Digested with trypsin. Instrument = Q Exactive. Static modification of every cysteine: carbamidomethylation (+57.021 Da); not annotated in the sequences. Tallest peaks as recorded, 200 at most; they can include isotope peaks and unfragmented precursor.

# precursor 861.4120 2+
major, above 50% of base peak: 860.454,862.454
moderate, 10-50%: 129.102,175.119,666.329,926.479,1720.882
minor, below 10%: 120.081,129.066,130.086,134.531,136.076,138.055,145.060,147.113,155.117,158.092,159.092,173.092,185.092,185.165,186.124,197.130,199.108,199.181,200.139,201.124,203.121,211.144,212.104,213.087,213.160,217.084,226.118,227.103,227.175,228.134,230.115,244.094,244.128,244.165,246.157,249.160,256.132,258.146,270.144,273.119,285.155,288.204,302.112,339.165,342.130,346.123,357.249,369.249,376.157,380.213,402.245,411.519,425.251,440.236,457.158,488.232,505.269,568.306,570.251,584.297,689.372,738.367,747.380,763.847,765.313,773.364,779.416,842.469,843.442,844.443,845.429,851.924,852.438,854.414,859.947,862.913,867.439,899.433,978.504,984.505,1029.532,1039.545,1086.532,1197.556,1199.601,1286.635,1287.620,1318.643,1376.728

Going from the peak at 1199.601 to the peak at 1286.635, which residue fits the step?
The interval measures 87.034 and matches serine (S), residue mass 87.032.

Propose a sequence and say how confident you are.
SGQYSCIFLPEHAGR
Assignment confidence: fairly confident, 90%

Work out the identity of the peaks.
175.119: y1, 440.236: y4, 666.329: y6, 779.416: y7, 926.479: y8, 1199.601: y10, 1286.635: y11, 145.060: b2, 273.119: b3, 158.092: y1-NH3, 120.081: F immonium, 136.076: Y immonium

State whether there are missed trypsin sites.
Zero.